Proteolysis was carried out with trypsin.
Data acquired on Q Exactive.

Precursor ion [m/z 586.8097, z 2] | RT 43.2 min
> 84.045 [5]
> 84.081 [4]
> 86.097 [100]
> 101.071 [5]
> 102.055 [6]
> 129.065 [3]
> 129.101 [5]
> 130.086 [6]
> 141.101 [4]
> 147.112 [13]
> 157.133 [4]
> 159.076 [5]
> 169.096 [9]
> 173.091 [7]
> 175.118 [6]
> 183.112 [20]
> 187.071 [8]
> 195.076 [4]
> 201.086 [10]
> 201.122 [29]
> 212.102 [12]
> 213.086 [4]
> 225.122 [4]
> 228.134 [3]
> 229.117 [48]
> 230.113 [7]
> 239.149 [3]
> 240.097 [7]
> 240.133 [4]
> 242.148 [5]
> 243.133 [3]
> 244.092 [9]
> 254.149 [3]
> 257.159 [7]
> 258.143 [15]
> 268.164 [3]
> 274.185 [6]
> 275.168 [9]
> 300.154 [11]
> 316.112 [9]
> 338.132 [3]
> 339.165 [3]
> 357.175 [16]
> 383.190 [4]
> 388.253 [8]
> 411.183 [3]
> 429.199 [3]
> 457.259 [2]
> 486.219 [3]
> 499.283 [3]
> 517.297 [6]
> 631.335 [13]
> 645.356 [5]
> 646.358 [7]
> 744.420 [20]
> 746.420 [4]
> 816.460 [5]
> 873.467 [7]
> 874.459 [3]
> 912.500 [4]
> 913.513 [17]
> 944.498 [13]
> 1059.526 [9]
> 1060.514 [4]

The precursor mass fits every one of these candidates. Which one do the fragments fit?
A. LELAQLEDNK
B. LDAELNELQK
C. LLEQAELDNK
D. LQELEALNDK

The answer is B. Count of matched b and y ions: 3 for A, 12 for B, 2 for C and 3 for D.

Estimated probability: 99%
Assigned peaks:
ion	m/z
y(1) +K	147.112
y(2) +Q	275.168
y(3) +L	388.253
y(4) +E	517.297
y(5) +N	631.335
y(6) +L	744.420
y(7) +E	873.467
y(8) +A	944.498
y(9) +D	1059.526
b(2) +LD	229.117
b(3) +A	300.154
b(4) +E	429.199
y(1)-18	129.101
y(1)-17	130.086
y(2)-18	257.159
y(2)-17	258.143
y(4)-18	499.283
b(4)-18	411.183
a(2)	201.122
int DA-28	159.076
int AE-28	173.091
int DA	187.071
int AE	201.086
int EL-18	225.122
int LN	228.134
int LQ	242.148
int EL	243.133
int NE	244.092
int DAE	316.112
int ELN-18	339.165
int ELN	357.175
int ELNE	486.219
imm E-18	84.045
imm K-17	84.081
imm L/I	86.097
imm Q	101.071
imm E	102.055